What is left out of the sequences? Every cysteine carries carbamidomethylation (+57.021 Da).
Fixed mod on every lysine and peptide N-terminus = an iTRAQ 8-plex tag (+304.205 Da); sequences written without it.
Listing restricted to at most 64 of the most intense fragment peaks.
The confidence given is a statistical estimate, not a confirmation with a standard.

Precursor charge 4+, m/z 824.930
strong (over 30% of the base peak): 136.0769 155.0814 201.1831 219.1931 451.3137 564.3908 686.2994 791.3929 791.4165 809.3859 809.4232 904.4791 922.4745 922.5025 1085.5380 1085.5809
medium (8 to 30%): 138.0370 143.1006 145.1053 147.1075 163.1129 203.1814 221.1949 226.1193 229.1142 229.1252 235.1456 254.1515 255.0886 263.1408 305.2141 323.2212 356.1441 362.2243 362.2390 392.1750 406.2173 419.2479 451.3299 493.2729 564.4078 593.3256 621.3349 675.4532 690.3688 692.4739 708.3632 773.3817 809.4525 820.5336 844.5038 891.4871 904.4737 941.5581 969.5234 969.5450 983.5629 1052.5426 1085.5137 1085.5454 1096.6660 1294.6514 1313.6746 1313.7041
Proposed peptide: GMQSTIYVEMAPGVSTEDLYQQLK, 99%
Modifications: only the fixed ones
Backbone bonds with an ion: 14 of 23
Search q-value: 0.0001
Explained peaks:
  451.3137 y1
  564.4078 y2
  692.4739 y3
  820.5336 y4
  1096.6660 y6
  891.4871 y13++
  362.2390 b1
  493.2729 b2
  621.3349 b3
  708.3632 b4
  809.4232 b5
  922.5025 b6
  1085.5454 b7
  1313.6746 b9
  791.3929 b5-H2O
  904.4791 b6-H2O
  226.1193 internal APG
  254.1515 internal PGV
  136.0769 imm. Y
  305.2141 intact tag

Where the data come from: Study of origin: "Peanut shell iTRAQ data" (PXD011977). Biological source: Arachis hypogaea. The sample: run type: fraction series; material: shell; extract: high-pH reversed-phase peptide fraction; itraq channels: mixed treatment conditions. The protease used was trypsin. The measurements were made on TripleTOF 5600.